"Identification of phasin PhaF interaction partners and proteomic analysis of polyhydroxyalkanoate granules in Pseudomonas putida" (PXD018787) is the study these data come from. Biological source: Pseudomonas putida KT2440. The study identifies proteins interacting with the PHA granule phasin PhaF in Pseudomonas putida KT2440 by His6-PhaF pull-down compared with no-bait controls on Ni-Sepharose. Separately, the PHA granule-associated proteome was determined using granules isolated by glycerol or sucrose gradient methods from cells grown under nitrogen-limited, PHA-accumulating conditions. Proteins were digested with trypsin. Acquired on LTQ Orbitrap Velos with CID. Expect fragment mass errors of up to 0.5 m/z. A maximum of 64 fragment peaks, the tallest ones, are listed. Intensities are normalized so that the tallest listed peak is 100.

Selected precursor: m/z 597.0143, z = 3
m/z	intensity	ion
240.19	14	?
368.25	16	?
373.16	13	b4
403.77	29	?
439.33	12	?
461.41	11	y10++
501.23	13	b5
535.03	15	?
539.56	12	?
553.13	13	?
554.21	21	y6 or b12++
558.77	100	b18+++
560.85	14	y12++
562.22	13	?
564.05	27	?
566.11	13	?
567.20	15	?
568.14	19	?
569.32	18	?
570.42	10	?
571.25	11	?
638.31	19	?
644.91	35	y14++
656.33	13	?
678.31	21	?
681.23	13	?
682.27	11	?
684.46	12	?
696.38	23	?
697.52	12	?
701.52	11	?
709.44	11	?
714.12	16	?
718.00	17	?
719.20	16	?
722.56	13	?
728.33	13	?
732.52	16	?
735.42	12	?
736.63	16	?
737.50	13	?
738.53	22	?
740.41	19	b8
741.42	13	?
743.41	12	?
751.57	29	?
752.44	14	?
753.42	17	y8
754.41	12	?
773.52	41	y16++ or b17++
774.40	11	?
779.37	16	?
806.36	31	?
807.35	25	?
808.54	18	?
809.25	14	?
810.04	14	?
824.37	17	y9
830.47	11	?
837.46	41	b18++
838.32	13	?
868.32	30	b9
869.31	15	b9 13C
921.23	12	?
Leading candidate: TAAEKPAAKPAAKPAAAKP
Assignment confidence: secure
Molecular formula: C80H137N23O23; Calculated monoisotopic mass: 1788.0258 Da; Error: -2.6 ppm; Share of listed intensity explained: 33%; Protein: Polyhydroxyalkanoate granule-associated protein GA2 (PP_5007, Q88D21); Protein positions: 187-205; Observed mass: 1788.021 Da; Cleavage: one end was not made by the enzyme